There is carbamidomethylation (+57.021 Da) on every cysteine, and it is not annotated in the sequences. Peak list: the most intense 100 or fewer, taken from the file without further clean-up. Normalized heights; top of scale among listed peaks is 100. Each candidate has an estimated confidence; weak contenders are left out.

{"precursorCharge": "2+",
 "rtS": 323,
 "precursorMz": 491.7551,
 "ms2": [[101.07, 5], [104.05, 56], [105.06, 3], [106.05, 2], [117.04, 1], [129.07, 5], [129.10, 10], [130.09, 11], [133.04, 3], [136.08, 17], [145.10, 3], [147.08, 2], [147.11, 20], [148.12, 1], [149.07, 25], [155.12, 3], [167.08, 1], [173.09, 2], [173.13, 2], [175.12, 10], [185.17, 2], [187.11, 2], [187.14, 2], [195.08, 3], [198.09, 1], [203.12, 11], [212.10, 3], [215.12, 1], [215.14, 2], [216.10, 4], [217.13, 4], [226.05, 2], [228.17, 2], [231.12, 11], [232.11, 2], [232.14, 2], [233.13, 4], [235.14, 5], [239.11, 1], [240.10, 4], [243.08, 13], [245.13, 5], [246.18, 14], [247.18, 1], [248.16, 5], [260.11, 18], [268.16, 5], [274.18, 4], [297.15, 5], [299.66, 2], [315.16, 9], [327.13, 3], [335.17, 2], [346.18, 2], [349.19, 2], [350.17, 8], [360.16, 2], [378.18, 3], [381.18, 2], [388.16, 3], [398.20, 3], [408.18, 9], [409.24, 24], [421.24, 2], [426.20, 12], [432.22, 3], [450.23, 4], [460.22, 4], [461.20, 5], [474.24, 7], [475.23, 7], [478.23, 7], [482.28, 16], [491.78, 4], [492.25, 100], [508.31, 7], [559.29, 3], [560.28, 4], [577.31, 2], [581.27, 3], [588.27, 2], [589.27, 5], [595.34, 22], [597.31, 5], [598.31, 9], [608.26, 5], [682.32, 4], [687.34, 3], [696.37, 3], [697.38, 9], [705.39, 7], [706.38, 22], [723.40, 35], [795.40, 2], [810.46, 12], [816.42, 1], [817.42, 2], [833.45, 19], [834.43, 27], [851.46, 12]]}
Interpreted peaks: 147.11 y1 +K | 246.18 y2 +V | 409.24 y3 +Y | 508.31 y4 +V | 595.34 y5 +S | 723.40 y6 +Q | 851.46 y7 +Q | 260.11 b2 +MQ | 388.16 b3 +Q | 129.10 y1-H2O | 130.09 y1-NH3 | 228.17 y2-H2O | 705.39 y6-H2O | 706.38 y6-NH3 | 833.45 y7-H2O | 834.43 y7-NH3 | 243.08 b2-NH3 | 232.11 a2 | 187.11 internal SV | 198.09 internal QS-H2O | 216.10 internal QS | 297.15 internal QSV-H2O | 315.16 internal QSV | 350.17 internal SVY | 478.23 internal QSVY | 101.07 imm(Q) | 104.05 imm(M) | 136.08 imm(Y) | 105.06 imm(M) 13C | 148.12 y1 13C | 247.18 y2 13C
Suggested sequence: MQQSVYVK - 99%
Mods: none
Chemical formula: C43H71N11O13S
Monoisotopic mass: 981.4954 Da
Precursor error: +0.3 ppm
Bonds covered: 7 of 7
Neutral mass: 981.496 Da
Order taken from the database: none

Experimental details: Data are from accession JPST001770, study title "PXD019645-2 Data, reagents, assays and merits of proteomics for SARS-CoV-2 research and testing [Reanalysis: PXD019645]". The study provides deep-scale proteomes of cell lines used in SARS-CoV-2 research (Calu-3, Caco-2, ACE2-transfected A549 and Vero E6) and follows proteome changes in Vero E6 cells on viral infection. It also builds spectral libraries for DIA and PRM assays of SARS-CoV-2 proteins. Cleaved with trypsin. Recorded on Orbitrap Fusion Lumos.